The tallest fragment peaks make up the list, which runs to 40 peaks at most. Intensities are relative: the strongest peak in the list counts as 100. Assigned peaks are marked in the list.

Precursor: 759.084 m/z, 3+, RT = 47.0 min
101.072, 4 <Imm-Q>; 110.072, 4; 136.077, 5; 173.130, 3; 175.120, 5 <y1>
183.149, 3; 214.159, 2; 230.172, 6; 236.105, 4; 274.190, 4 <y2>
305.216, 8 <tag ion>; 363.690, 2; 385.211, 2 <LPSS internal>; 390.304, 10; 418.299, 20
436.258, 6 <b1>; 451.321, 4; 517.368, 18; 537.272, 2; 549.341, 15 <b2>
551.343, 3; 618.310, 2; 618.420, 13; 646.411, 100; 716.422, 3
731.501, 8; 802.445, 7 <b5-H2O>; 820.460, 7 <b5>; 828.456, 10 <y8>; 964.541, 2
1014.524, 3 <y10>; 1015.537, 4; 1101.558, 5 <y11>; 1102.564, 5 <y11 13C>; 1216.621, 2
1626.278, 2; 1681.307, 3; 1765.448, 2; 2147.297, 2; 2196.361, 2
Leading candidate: (tmtpro)-MLPSSIQISGEPLSGAEVR, confident
PTMs: a TMTpro tag on the N-terminus | Explained intensity: 25% | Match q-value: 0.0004 | Taxon: Mus musculus | Measured neutral mass: 2274.230 Da | Order taken from the database: P3-S5, I6-I8, G10-E11, P12-E17

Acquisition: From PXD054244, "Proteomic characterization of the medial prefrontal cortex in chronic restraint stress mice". Taxon: Mus musculus. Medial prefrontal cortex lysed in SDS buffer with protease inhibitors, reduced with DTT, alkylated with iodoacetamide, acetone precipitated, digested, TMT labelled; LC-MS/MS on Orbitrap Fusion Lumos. Conditions of this sample: material: medial prefrontal cortex. The peptides result from digestion with trypsin. Acquired on Orbitrap Fusion Lumos.